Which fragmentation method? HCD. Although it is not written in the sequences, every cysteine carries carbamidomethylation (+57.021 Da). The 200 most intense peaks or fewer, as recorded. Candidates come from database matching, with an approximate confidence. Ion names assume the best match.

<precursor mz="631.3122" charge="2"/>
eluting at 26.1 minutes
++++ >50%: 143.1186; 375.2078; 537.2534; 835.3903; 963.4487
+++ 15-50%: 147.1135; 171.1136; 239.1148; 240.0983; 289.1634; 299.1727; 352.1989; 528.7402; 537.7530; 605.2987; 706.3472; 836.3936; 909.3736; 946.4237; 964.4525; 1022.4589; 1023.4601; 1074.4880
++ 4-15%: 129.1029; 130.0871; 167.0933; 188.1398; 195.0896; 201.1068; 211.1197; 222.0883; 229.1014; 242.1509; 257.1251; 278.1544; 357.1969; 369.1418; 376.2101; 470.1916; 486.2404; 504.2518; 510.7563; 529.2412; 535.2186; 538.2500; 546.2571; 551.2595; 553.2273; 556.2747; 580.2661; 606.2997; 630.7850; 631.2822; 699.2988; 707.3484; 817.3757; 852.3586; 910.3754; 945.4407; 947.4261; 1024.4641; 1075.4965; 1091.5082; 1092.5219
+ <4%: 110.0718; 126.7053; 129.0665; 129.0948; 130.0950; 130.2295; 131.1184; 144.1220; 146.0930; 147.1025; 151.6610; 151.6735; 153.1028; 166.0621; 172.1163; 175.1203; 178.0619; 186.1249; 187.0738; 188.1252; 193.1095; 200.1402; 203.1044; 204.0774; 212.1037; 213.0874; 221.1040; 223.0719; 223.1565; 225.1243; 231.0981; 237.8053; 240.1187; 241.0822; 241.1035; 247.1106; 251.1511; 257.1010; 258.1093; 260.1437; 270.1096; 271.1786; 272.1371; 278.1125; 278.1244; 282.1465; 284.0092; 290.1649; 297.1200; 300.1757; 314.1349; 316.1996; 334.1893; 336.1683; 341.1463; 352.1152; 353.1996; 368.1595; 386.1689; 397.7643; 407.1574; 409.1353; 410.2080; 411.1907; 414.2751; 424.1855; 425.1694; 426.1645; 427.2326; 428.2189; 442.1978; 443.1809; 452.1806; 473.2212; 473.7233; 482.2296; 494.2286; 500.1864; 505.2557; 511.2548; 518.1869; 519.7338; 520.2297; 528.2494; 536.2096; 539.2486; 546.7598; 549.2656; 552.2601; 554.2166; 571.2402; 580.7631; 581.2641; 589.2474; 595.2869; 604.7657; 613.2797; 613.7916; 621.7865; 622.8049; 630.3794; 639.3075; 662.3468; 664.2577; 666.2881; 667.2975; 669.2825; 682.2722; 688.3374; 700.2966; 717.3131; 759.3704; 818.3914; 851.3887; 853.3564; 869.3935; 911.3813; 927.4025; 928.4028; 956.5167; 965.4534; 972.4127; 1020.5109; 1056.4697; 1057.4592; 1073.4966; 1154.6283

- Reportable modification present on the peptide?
  No.

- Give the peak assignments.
  y1+	147.1135
y2+	278.1544
y3+	375.2078
y4+	504.2518
y5+	605.2987
y6+	706.3472
y7+	835.3903
y8+	963.4487
y8++	482.2296
y9+	1091.5082
y9++	546.2571
b2+	171.1136
b3+	299.1727
b4+	427.2326
b5+	556.2747
y1-H2O+	129.1029
y1-NH3+	130.0871
y2-H2O+	260.1437
y3-H2O+	357.1969
y4-H2O+	486.2404
y6-H2O+	688.3374
y7-H2O+	817.3757
y8-H2O+	945.4407
y8-NH3+	946.4237
y8-H2O++	473.2212
y9-H2O+	1073.4966
y9-NH3+	1074.4880
y9-H2O++	537.2534
b2-H2O+	153.1028
b3-NH3+	282.1465
b4-NH3+	410.2080
b6-H2O+	639.3075
a2+	143.1186
a3+	271.1786
int(PM-CO)	201.1068
int(TT)	203.1044
int(ET-H2O)	213.0874
int(PM)	229.1014
int(ET)	231.0981
int(QE-H2O)	240.0983
int(LQ)	242.1509
int(QQ)	257.1251
int(QE)	258.1093
int(QQE-H2O)	368.1595
int(QQE)	386.1689
a2+ 13C	144.1220
b2+ 13C	172.1163
int(QE-H2O) 13C	241.1035
b3+ 13C	300.1757
y3+ 13C	376.2101
y8-H2O++ 13C	473.7233
y4+ 13C	505.2557
y9-H2O++ 13C	537.7530
y9-H2O++ 13C2	538.2500
y9++ 13C	546.7598
y5+ 13C	606.2997
y6+ 13C	707.3484
y7+ 13C	836.3936
y8-NH3+ 13C	947.4261
y8+ 13C	964.4525
y8+ 13C2	965.4534
y9-NH3+ 13C	1075.4965

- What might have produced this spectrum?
  1) GLQQETTEPMK (0.99)

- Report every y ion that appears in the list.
  y1, y2, y3, y4, y5, y6, y7, y8 and y9.

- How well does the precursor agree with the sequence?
  Taking 631.3083 as the calculated m/z, the error equals +6.2 ppm.